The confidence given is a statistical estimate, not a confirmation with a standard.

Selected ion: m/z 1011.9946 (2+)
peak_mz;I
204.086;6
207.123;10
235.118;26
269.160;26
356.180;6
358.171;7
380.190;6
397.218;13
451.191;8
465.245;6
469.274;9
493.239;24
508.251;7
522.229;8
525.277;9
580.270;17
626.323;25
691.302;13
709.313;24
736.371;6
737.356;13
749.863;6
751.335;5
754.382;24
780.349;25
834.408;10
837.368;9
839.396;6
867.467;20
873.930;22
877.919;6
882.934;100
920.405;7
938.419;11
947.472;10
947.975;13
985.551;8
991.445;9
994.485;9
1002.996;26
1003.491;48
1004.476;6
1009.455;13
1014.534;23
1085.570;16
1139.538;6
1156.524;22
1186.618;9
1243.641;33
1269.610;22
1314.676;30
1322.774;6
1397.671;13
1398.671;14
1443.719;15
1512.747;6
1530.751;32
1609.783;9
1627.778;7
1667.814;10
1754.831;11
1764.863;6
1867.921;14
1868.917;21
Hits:
1. [Carbamyl]-SKPHSEAGTAFIQTQQLH [90%]
Mods: carbamylation on the N-terminus; Calculated mass: 2021.9919 Da; Error: -8.5 ppm; Cleavages seen: 16 of 17; Protein's organism: Homo sapiens; Precursor neutral mass: 2021.975 Da; Stretches of unproven order: S1-K2
Interpreted peaks:
mz,ion
207.123,PH-CO internal
235.118,PH internal
269.160,y2
358.171,QTQ internal
380.190,y3-NH3
397.218,y3
451.191,PHSE internal
508.251,y4-NH3
522.229,PHSEA internal
525.277,y4
626.323,y5
736.371,y6-H2O
737.356,y6-NH3
749.863,b14²⁺
754.382,y6
834.408,y15²⁺
867.467,y7
873.930,y16-H2O²⁺
877.919,b16²⁺
882.934,y16²⁺
938.419,b9
1002.996,parent-H2O²⁺
1003.491,parent-NH3²⁺
1014.534,y8
1085.570,y9
1156.524,b11
1186.618,y10
1243.641,y11
1269.610,b12
1314.676,y12
1397.671,b13
1398.671,b13 13C
1443.719,y13
1512.747,y14-H2O
1530.751,y14
1667.814,y15
1754.831,b16
1764.863,y16
1867.921,b17
1868.917,b17 13C

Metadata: The biological source of the sample is Homo sapiens. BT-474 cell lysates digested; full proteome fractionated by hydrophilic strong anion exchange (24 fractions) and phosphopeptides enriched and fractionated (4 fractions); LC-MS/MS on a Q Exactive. Sample details: strain: BT-474; material: cultured breast cancer cells; extract: full proteome, hydrophilic strong anion exchange fractionation; fraction: 8. The data were collected using HCD fragmentation.